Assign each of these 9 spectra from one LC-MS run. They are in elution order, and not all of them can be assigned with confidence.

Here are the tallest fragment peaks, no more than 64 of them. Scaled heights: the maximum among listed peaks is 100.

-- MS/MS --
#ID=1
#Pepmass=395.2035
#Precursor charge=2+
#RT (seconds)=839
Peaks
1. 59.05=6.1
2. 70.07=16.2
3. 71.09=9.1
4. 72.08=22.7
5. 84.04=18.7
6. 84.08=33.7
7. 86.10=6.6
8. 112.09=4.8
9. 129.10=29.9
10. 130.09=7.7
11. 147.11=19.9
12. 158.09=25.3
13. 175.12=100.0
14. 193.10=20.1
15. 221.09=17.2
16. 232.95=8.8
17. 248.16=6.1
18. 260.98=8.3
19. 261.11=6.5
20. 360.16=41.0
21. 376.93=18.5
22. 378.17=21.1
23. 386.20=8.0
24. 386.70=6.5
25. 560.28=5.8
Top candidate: unknown

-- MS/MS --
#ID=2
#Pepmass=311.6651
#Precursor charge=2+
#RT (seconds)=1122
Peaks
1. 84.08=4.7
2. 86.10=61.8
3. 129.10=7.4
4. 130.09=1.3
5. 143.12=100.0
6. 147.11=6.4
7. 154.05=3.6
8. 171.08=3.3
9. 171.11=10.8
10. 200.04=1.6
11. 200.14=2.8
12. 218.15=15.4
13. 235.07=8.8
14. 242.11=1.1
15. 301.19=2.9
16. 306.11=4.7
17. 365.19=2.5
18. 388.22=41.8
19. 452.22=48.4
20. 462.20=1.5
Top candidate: unknown

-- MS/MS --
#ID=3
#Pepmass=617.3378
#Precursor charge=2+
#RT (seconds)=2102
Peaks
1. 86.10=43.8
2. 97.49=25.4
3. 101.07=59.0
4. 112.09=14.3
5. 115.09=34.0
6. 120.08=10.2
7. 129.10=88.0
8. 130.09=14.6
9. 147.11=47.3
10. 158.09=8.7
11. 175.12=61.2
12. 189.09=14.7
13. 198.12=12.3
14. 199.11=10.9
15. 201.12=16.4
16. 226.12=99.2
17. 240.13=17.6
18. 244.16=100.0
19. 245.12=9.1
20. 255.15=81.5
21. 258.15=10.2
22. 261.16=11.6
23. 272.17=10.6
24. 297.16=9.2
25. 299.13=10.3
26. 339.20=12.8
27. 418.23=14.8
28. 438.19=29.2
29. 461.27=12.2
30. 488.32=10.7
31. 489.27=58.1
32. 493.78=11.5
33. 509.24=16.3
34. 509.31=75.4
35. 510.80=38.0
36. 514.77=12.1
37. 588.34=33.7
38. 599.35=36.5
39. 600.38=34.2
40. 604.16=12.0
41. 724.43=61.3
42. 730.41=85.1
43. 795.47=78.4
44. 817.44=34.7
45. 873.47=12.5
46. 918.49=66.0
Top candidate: no confident match

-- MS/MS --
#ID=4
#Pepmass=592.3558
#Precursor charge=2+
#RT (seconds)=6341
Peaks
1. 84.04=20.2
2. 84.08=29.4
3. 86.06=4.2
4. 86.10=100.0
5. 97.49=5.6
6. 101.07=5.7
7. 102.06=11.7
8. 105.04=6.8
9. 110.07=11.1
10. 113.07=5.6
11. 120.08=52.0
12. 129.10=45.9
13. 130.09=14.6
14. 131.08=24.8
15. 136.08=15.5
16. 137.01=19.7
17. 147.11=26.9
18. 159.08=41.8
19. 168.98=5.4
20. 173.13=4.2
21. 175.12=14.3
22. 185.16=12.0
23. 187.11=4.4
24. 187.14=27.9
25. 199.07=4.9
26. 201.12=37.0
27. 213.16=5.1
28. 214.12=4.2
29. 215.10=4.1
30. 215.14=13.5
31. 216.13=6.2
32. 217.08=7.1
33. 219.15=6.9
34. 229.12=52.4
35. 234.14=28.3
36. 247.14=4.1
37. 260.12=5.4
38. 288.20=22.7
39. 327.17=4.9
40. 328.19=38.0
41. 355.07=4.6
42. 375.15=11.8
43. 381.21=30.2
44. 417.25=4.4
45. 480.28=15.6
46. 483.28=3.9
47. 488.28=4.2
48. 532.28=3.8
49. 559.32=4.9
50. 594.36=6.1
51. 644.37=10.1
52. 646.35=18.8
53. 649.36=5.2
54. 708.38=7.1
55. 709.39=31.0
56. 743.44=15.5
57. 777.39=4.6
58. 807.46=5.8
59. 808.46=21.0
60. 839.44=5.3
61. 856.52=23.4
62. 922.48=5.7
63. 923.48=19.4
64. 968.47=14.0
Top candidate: DLVIVAANLQK, 80%
Peak annotations: L/I immonium 86.10, b2 229.12, y1-H2O 129.10, b3 328.19, a2 201.12, K-NH3 immonium 84.08, y1 147.11, y8 856.52, Q-NH3 immonium 84.04, y7 743.44, y1-NH3 130.09, y6 644.37, Q immonium 101.07

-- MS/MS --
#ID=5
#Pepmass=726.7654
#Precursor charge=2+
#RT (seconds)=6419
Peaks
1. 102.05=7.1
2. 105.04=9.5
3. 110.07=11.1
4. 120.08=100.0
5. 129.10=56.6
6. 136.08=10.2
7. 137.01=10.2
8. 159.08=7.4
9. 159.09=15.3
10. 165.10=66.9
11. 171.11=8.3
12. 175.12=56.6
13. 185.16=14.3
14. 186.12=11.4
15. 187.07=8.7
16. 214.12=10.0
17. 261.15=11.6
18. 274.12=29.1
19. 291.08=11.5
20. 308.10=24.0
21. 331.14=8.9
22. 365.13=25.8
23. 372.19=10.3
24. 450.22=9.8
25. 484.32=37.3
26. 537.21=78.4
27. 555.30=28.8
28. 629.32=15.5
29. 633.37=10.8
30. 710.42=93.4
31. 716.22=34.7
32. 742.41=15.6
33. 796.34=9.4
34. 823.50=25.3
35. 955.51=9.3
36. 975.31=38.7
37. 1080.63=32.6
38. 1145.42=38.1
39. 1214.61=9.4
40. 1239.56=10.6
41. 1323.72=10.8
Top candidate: no reliable match

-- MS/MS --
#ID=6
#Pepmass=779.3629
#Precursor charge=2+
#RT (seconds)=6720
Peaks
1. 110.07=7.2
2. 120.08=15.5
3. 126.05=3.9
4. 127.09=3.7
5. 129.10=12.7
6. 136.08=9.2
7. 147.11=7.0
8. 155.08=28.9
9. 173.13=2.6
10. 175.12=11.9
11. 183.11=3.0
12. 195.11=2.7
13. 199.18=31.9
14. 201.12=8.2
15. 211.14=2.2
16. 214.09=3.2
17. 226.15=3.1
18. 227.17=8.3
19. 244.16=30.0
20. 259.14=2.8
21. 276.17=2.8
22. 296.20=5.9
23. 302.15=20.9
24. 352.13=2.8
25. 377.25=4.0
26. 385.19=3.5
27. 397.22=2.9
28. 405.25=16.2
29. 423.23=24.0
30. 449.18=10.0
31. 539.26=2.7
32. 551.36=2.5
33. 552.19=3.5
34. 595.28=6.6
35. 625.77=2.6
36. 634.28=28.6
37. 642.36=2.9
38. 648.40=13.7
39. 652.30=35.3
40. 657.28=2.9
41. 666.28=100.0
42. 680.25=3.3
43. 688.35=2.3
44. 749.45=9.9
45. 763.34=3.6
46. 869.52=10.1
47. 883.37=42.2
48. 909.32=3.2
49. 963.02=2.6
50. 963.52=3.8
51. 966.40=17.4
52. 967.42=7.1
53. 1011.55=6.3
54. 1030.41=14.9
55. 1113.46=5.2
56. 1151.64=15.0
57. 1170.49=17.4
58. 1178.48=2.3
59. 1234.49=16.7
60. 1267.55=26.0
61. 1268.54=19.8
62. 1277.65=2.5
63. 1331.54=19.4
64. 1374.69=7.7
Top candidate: no confident match

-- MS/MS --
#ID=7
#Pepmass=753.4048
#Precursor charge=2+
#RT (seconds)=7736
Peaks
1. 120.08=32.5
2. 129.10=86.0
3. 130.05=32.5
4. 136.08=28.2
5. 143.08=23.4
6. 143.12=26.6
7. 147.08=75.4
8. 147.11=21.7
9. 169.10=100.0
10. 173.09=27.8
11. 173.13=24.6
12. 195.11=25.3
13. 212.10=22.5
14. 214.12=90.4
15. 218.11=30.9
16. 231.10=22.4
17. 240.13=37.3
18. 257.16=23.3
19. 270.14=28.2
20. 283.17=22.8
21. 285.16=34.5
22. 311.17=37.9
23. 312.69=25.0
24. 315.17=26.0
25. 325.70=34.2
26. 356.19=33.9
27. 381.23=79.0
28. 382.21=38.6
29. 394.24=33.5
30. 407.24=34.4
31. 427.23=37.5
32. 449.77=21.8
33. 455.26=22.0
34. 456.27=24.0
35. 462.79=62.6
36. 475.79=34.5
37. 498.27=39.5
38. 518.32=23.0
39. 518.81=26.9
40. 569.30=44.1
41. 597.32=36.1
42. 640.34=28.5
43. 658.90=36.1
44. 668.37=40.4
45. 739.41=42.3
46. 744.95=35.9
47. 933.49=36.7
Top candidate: unidentified

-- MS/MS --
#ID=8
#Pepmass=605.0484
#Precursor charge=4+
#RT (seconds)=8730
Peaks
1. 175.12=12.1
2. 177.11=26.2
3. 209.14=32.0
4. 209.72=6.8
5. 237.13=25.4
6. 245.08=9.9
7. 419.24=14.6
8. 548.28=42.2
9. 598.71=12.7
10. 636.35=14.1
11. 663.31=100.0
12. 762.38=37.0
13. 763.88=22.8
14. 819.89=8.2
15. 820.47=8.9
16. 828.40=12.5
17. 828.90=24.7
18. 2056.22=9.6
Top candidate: none found

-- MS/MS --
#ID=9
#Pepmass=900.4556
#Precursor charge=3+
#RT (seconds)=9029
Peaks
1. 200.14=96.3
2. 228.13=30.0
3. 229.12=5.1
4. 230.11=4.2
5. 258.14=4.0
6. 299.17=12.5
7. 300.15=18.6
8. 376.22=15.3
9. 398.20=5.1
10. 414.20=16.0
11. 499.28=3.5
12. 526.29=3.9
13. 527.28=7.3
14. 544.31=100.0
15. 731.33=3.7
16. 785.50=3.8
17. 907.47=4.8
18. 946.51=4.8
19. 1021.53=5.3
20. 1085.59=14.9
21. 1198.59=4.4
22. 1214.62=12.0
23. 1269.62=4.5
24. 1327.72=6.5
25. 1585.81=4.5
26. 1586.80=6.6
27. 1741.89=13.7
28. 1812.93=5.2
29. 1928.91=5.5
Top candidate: NIADLMTQAGVEELEGENKIPATQK, 99%
Modified residues: none
Backbone bonds with an ion: 14 of 24
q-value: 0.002
Peak annotations: y5 544.31, a2 200.14, b2 228.13, internal IAD 300.15, b4 414.20, y3 376.22, y10 1085.59, y16 1741.89, b3 299.17, y11 1214.62, b5 527.28, y14 M+1 1586.80, y12 1327.72, y19++ 1021.53, y17 1812.93, internal DL 229.12, internal PATQ 398.20, y14 1585.81, internal TQ 230.11, y2-NH3 258.14, y5-H2O 526.29, y7 785.50, a5 499.28

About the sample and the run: Species listed for the study: Macaca mulatta and Rattus norvegicus. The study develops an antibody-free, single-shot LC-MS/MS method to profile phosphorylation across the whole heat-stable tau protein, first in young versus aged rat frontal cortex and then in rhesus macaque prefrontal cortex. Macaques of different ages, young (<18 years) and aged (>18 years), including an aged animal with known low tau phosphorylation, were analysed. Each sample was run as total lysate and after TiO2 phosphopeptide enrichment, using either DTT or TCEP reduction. The sample: material: dorsolateral prefrontal cortex; time: 19.5 years of age; age group: aged, low tau phosphorylation; extract: heat-stable fraction, total lysate (unenriched). The proteins were cleaved with trypsin. Instrument | Q Exactive.